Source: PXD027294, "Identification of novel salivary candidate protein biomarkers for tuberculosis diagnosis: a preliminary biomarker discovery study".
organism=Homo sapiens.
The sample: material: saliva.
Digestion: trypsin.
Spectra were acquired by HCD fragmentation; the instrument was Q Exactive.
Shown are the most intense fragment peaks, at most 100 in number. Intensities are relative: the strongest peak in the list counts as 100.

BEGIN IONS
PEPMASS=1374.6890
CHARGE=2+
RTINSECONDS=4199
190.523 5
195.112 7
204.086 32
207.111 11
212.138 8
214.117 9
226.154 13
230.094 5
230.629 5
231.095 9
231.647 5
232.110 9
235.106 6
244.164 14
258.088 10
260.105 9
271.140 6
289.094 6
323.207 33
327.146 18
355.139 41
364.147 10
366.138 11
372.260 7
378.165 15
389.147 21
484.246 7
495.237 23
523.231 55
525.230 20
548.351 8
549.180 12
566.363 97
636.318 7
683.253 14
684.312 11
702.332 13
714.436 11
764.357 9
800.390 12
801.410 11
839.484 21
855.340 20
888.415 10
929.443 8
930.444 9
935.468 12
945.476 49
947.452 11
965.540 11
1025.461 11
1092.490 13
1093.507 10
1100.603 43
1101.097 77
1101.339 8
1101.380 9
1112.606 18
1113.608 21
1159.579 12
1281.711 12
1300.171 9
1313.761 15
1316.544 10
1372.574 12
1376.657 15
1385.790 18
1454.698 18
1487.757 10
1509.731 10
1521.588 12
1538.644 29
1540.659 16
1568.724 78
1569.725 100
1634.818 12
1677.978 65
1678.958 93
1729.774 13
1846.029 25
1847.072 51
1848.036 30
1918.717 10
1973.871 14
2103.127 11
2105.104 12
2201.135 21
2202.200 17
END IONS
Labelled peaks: 244.164 = y2, 372.260 = y3, 566.363 = y5, 1313.761 = y12, 1677.978 = y16, 839.484 = y16²⁺, 1846.029 = y18, 2103.127 = y20, 1100.603 = y21²⁺, 260.105 = b2, 389.147 = b3, 549.180 = b4, 226.154 = y2-H2O, 232.110 = a2, 1101.097 = y21²⁺ isotope
Suggested sequence: C[Carbamidomethyl]VEC[Carbamidomethyl]PPC[Carbamidomethyl]PAPPVAGPSVFLFPPKPK
Match probability: 0.90
Modified residues: carbamidomethylation on C1, carbamidomethylation on C4 and carbamidomethylation on C7
Molecular formula: C127H194N30O32S3
Calculated mass: 2747.3638 Da
Precursor mass error: -0.1 ppm
Explained intensity: 25%
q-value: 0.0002
From protein: Immunoglobulin heavy constant gamma 2 (IGHG2, P01859)
Neutral mass: 2747.363 Da
Residues whose order the peaks leave open: C1-V2, P6-C7, P8-A9, P10-A13, G14-F20, P24-K25